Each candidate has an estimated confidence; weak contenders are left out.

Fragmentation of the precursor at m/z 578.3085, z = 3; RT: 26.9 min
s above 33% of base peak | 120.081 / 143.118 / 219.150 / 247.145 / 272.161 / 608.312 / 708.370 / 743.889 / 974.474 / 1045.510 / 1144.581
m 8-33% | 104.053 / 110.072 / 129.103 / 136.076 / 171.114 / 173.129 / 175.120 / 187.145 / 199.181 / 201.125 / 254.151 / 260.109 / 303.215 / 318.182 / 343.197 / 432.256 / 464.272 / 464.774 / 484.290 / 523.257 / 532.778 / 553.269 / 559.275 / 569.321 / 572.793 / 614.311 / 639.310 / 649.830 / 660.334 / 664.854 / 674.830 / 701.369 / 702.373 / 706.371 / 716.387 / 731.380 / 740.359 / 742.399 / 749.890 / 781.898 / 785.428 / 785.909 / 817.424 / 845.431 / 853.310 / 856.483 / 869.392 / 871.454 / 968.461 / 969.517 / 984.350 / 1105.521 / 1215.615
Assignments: y1 = 175.120, y2 = 303.215, y3 = 432.256, y4 = 569.321, y5 = 716.387, y6 = 845.431, y7 = 974.474, y8 = 1045.510, y8++ = 523.257, y9 = 1144.581, y9++ = 572.793, y10 = 1215.615, y10++ = 608.312, y11++ = 664.854, y12++ = 708.370, y13++ = 743.889, y14++ = 817.424, b2 = 247.145, b3 = 318.182, a2 = 219.150, internal AV-CO = 143.118, internal AV = 171.114, internal SI-CO = 173.129, internal SI = 201.125, internal ASI-H2O = 254.151, internal ASI = 272.161, internal ASIA = 343.197, imm. H = 110.072, imm. F = 120.081
Peptide call: VFASIAVAEEFHEKR
Posterior probability: 99%
Chemical formula: C79H121N21O23
Theoretical neutral mass: 1731.8944 Da
Precursor mass error: +5.3 ppm
Share of listed intensity explained: 66%
Bonds covered: 14 of 14
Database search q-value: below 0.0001
Protein: Rubrerythrin (rbr, P24931)
Location: 120-134
Species: Nitratidesulfovibrio vulgaris
Observed mass: 1731.904 Da
Order not shown by the fragments: none

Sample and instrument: The study's record names Nitratidesulfovibrio vulgaris str. Hildenborough and Methanococcus maripaludis S2. Experimental condition: material: whole cells; medium: CCMA medium, anaerobic, 37 °C; time: stationary phase. The proteins were cleaved with trypsin. Recorded with HCD fragmentation (instrument: Orbitrap Exploris 480).